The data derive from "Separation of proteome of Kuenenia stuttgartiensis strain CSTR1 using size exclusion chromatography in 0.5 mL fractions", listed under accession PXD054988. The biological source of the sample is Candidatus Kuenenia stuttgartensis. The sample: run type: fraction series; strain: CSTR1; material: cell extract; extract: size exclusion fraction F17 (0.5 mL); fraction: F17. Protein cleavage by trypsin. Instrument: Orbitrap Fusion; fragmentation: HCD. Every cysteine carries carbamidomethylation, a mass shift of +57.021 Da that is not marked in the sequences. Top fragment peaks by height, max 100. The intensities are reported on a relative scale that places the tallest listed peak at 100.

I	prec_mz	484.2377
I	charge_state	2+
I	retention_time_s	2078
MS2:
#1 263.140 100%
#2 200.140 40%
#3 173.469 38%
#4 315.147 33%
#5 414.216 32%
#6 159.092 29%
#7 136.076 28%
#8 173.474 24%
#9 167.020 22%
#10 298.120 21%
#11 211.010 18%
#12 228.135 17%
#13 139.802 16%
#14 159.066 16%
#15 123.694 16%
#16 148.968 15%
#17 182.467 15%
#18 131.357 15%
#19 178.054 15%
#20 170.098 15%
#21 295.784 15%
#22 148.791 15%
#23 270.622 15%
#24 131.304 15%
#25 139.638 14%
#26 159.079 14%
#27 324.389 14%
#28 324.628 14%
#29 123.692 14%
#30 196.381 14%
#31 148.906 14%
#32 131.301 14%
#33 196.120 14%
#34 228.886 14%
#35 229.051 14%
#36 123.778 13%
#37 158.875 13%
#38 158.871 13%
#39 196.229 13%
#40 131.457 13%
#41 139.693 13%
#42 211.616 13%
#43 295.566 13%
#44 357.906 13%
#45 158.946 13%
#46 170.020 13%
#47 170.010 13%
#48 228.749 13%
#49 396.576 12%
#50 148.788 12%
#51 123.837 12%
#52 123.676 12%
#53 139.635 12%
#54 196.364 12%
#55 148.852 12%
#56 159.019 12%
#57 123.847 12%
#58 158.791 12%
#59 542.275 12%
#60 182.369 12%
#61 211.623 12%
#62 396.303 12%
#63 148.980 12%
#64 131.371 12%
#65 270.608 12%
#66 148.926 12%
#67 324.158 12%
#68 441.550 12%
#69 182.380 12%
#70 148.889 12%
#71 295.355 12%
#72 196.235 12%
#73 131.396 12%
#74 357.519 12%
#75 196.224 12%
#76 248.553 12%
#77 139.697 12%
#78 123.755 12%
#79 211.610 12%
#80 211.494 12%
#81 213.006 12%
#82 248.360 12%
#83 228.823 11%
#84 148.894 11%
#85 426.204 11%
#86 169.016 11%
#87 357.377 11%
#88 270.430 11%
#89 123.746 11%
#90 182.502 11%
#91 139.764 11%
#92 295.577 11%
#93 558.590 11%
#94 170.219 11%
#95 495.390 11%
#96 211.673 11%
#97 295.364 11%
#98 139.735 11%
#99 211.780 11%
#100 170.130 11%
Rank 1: unidentified
Observed mass: 966.461 Da